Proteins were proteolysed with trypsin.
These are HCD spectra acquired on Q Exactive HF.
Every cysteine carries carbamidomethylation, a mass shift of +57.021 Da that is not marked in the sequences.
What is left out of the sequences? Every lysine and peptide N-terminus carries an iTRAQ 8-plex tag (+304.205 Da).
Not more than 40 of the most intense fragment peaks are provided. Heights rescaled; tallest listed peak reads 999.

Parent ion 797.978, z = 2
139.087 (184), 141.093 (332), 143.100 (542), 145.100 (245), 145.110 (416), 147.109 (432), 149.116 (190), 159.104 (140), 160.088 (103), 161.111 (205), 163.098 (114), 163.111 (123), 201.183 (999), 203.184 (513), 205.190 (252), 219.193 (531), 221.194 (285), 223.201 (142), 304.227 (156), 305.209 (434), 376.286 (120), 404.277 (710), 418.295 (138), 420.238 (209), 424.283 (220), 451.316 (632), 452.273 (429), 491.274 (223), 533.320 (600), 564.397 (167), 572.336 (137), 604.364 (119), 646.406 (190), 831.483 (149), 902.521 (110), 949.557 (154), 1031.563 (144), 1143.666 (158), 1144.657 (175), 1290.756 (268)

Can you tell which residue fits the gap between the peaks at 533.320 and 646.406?
Peak-to-peak difference 113.086; matches leucine or isoleucine (L/I), residue mass 113.084.

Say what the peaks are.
{"tag ion": 305.209, "a1": 376.286, "b1": 404.277, "y1": 451.316, "b2": 533.320, "y2": 564.397, "b3": 646.406, "b5": 831.483, "b6": 902.521, "y6": 949.557, "b7": 1031.563}

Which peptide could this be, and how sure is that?
VEIGQAELK [probable, 90%]

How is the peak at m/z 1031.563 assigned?
It is b7 at m/z 1031.563: the first 7 residues (VEIGQAE), charge 1+.

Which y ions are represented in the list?
y1, y2 and y6.